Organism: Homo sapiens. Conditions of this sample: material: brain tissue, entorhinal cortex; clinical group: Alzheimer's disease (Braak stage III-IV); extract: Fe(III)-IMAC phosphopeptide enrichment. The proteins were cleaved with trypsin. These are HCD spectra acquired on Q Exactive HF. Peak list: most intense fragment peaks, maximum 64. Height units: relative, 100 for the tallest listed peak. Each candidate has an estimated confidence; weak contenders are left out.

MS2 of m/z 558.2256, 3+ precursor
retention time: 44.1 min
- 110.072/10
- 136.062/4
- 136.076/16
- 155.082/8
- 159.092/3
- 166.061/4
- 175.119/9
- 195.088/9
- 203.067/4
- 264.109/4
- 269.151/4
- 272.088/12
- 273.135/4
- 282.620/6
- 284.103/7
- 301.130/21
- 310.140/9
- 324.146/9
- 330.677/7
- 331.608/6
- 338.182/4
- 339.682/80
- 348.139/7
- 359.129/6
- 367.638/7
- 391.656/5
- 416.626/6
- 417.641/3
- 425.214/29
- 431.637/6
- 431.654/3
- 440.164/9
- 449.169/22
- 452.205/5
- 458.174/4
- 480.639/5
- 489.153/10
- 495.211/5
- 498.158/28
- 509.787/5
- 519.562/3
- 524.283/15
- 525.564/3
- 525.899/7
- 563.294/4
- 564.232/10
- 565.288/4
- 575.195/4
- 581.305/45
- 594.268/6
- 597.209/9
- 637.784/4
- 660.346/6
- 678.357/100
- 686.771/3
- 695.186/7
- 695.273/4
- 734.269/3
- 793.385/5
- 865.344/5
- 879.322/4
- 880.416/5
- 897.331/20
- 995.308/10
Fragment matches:
- y1 +R, 175.119
- y2 +Y, 338.182
- y3 +S, 425.214
- y4 +V, 524.283
- y5 +G, 581.305
- y6 +P, 678.357
- y6²⁺, 339.682
- y7 +D, 793.385
- y8 +S, 880.416
- y12²⁺, 686.771
- b2 +YH, 301.130
- b4 +GH, 495.211
- b5²⁺ +S[Phospho], 331.608
- b8 +MSD, 995.308
- b8²⁺, 498.158
- b10²⁺ +PG, 575.195
- y5-H2O, 563.294
- y6-H2O, 660.346
- y6-H2O²⁺, 330.677
- y12-H3PO4²⁺, 637.784
- b5-H3PO4, 564.232
- b5-H3PO4²⁺, 282.620
- b6-H3PO4, 695.273
- b6-H3PO4²⁺, 348.139
- b7-H3PO4²⁺, 391.656
- b7-H2O²⁺, 431.637
- b8-H3PO4, 897.331
- b8-H3PO4²⁺, 449.169
- b8-H2O²⁺, 489.153
- a2, 273.135
- parent-H3PO4³⁺, 525.564
- int PG, 155.082
- int HG, 195.088
- int SD, 203.067
- imm H, 110.072
- imm Y, 136.076
Interpretation: YHGHS[Phospho]MSDPGVSYR
Reliability: confident
Close rivals: -
Formula: C68H98N21O25PS
Cleavages seen: 11 of 13
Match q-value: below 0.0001